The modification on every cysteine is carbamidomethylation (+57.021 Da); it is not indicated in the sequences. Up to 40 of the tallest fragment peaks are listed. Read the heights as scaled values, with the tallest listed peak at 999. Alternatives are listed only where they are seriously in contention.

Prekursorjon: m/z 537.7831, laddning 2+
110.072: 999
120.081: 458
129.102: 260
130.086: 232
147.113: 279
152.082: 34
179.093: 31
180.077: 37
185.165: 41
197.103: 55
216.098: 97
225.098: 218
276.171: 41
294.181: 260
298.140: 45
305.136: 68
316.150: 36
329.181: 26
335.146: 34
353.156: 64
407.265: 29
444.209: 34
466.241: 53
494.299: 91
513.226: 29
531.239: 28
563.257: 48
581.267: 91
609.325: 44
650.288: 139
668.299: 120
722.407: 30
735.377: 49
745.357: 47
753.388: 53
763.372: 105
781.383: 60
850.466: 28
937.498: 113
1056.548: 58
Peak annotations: 110.072 (immonium H); 120.081 (immonium F); 129.102 (y1-H2O); 130.086 (y1-NH3); 147.113 (y1); 197.103 (a2); 216.098 (internal SQ); 225.098 (b2); 276.171 (y2-H2O); 294.181 (y2); 298.140 (internal IDS-H2O); 316.150 (internal IDS); 329.181 (internal SQI); 335.146 (b3-H2O); 353.156 (b3); 407.265 (y3); 444.209 (internal SQID); 466.241 (b4); 494.299 (y4); 563.257 (b5-H2O); 581.267 (b5); 609.325 (y5); 650.288 (b6-H2O); 668.299 (b6); 722.407 (y6); 753.388 (a7); 763.372 (b7-H2O); 781.383 (b7); 850.466 (y7); 937.498 (y8)
Suggested sequence: HSQIDSLFK
Reliability: firm, 99%
Mods: none
Calculated monoisotopic mass: 1073.5506 Da
Cleavages seen: 8 of 8
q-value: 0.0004
Stretches of unproven order: none

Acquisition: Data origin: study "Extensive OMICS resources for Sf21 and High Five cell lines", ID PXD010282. Organisms in this study: Spodoptera frugiperda and Trichoplusia ni. Experimental condition: strain: Sf21; material: cells; extract: tryptic peptides, high pH reversed-phase prefractionated; method: MaxQuant Andromeda peak list, HCD FTMS. The protease used was trypsin. Note that fragments of known charge are reported as if singly charged.